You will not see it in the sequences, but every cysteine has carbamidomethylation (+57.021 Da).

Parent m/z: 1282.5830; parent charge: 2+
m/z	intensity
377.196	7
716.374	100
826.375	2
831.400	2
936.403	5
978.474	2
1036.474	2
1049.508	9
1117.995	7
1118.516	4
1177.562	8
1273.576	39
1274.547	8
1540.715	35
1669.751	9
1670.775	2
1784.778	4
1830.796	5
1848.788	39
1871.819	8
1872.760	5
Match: ETVYSLSDEPEHQAFDPIEAMR 85%; ETVYSLSDEPEHQAFDPLEAMR 10%
These differ only by I and L, which have the same mass.
Modifications: none | Formula: C111H166N28O40S | Mass error: -0.9 ppm | Explained intensity: 94% | Cleavages seen: 12 of 21
Matched peaks, assuming the first:
377.196 y3
716.374 y6
831.400 y7
978.474 y8
1049.508 y9
1177.562 y10
1540.715 y13
1669.751 y14
1784.778 y15
1871.819 y16
936.403 y16^2
1036.474 y18^2
1117.995 y19^2
1848.788 b16
826.375 y14-18^2
1830.796 b16-18
1273.576 parent-18^2

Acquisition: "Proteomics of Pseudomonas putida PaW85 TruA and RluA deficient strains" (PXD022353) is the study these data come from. The sample under study is from Pseudomonas putida KT2440. Sample conditions: strain: PaW85 (KT2440 isogenic); material: whole cells; genotype: truA deletion; medium: M9 glucose + casamino acids; time: mid-log phase. Enzymatic digestion was performed using trypsin. The instrument used was LTQ Orbitrap XL.